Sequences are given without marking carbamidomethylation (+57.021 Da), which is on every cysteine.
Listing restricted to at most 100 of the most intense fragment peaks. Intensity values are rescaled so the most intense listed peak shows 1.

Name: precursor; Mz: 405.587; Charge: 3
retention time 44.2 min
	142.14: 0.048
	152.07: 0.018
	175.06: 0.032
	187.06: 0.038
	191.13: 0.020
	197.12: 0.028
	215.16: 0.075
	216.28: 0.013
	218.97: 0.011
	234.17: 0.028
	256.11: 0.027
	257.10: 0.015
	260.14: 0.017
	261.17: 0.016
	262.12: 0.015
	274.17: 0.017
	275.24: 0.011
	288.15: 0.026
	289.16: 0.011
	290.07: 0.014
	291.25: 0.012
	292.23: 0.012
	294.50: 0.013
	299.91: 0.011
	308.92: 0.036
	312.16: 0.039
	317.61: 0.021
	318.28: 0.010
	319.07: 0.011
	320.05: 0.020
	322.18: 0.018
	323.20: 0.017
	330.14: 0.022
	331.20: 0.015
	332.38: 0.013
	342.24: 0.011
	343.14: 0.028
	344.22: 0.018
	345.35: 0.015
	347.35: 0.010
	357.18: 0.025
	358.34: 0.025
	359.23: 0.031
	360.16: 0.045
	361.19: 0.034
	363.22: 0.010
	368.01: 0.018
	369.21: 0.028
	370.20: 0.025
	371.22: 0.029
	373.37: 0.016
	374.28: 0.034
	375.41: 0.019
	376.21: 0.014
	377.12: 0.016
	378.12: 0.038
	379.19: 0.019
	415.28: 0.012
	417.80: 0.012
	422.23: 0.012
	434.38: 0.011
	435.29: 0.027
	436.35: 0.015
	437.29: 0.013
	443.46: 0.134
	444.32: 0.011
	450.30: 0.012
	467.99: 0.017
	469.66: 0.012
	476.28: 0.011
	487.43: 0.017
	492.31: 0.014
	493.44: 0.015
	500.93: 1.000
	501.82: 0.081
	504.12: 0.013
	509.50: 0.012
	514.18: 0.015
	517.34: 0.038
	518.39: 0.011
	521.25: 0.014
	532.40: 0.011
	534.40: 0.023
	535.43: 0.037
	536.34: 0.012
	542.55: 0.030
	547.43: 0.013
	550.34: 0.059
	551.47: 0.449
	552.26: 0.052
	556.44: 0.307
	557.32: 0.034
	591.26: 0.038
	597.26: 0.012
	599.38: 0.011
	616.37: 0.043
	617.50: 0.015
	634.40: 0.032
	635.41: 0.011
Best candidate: LTDIGVVLTKR (confident, 99%)
Elemental formula: C54H99N15O16
Explained intensity: 48%
Cleavages seen: 7 of 10
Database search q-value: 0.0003
Protein's organism: Trypanosoma cruzi
Precursor neutral mass: 1213.739 Da
Order not fixed by the main ion series: I4-G5, L8-K10
Peak identities: y1+ 175.06, y4+ 517.34, y5+ 616.37, y6++ 358.34, y8++ 443.46, y9++ 500.93, y10++ 551.47, b2+ 215.16, b3+ 330.14, b2-H2O+ 197.12, b3-H2O+ 312.16, y4+ iso1 518.39, y5+ iso1 617.50

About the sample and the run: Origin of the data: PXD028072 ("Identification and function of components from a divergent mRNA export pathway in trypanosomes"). Sample species: Trypanosoma cruzi Dm28c. The sample: strain: Dm28c; genotype: wild type. Protein digestion was performed with trypsin. The mass spectrometer used for acquisition was LTQ Orbitrap XL ETD. Fragment m/z values are accurate only to about 0.5.